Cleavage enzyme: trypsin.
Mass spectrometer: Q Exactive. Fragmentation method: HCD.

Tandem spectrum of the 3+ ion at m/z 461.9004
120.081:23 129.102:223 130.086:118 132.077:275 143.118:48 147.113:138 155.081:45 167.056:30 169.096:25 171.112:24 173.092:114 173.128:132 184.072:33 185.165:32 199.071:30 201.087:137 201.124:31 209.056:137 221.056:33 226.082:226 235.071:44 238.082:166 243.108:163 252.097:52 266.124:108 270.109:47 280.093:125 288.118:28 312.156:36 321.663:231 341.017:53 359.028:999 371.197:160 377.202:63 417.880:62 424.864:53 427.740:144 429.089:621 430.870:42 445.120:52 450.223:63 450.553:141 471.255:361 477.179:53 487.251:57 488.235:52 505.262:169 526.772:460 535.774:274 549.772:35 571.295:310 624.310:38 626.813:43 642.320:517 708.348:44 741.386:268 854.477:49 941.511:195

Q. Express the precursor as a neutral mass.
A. Applying (m/z − 1.00728) × 3 yields 1382.679 Da.

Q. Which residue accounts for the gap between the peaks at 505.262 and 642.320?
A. The gap is 137.058, which matches histidine (H), residue mass 137.059.

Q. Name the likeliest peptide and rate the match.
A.
* NQAESLVHQTEK, probability 99%

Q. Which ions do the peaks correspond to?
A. y5+ 642.320 | y9-H2O++ 526.772 | y8++ 471.255 | y10++ 571.295 | y9++ 535.774 | y6+ 741.386 | y5++ 321.663 | b2-NH3+ 226.082 | y1-H2O+ 129.102 | y8+ 941.511 | y4+ 505.262 | b2+ 243.108 | y6++ 371.197 | y7++ 427.740 | y1+ 147.113 | internal-AE 201.087 | internal-SL-CO 173.128 | y1-NH3+ 130.086 | internal-AE-CO 173.092 | internal-HQ 266.124 | y3+ 377.202 | y4-H2O+ 487.251 | y4-NH3+ 488.235 | y7+ 854.477 | internal-AES-H2O 270.109 | y11-NH3++ 626.813 | y5-H2O+ 624.310 | internal-SL 201.124 | internal-AES 288.118

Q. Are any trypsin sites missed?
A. No, none.

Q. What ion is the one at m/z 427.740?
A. Ion y7++ is the peak at m/z 427.740: the last 7 residues (LVHQTEK), charge 2+.